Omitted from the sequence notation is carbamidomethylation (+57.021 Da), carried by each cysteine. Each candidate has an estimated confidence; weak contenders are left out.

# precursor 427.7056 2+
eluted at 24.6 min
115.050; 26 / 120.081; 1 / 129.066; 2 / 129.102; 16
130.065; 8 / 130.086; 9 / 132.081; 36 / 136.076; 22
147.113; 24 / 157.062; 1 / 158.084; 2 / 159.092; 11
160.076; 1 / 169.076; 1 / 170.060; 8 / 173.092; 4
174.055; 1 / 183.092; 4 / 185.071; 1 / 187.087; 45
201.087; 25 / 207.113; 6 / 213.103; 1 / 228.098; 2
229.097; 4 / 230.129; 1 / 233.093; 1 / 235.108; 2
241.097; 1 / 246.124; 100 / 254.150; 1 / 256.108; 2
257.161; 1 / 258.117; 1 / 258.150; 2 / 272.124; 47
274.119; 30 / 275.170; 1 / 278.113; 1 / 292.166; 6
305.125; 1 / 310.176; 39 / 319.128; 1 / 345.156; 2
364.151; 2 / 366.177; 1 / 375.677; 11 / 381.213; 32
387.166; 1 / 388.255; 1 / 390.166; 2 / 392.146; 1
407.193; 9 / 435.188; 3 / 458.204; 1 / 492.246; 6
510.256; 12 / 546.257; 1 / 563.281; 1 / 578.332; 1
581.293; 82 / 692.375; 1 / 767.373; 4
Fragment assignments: 147.113 y1 +K, 310.176 y2 +Y, 381.213 y3 +A, 510.256 y4 +E, 581.293 y5 +A, 767.373 y6 +W, 274.119 b2 +SW, 345.156 b3 +A, 129.102 y1-18, 130.086 y1-17, 292.166 y2-18, 492.246 y4-18, 563.281 y5-18, 375.677 y6-17(2+), 256.108 b2-18, 246.124 a2, 173.092 internal AE-28, 201.087 internal AE, 207.113 internal AY-28, 235.108 internal AY, 272.124 internal AEA, 364.151 internal EAY, 387.166 internal WAE, 435.188 internal AEAY, 458.204 internal WAEA, 136.076 immonium Y, 159.092 immonium W
Interpretation: SWAEAYK
Confidence in the match: 99%
Not ruled out: none close
Mods: none; Monoisotopic mass: 853.3970 Da; Precursor error: -0.4 ppm; Cleavages seen: 6 of 6; Precursor neutral mass: 853.397 Da

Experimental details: Experimental condition: run type: standard. The spectra were recorded with HCD fragmentation. The peptides are synthetic standards.